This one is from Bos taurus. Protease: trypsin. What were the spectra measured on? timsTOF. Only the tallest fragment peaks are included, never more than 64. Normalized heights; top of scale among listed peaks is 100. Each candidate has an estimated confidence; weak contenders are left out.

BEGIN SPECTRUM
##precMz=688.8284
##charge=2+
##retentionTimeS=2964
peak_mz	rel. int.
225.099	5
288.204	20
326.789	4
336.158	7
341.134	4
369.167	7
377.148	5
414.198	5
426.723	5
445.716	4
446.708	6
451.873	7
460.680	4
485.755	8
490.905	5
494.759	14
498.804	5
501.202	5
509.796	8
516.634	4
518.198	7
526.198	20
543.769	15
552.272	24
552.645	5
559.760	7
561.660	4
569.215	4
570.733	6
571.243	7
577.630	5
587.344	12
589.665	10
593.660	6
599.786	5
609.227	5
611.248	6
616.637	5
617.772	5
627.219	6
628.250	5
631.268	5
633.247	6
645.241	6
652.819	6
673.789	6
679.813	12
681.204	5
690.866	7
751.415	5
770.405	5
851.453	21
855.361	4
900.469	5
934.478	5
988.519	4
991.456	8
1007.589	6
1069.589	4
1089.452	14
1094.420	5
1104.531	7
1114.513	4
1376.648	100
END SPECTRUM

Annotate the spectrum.
587.344 is y5, 851.453 is y7, 988.519 is y8, 494.759 is y8++, 552.272 is y9++, 526.198 is b4, 1089.452 is b9, 485.755 is y8-H2O++, 1376.648 is precursor

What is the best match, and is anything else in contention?
SWDHTYALDIR
Posterior probability: 0.99
Competing matches: -

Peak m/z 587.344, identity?
You are looking at y5 at m/z 587.344, which corresponds to the last 5 residues (ALDIR), charge 1+.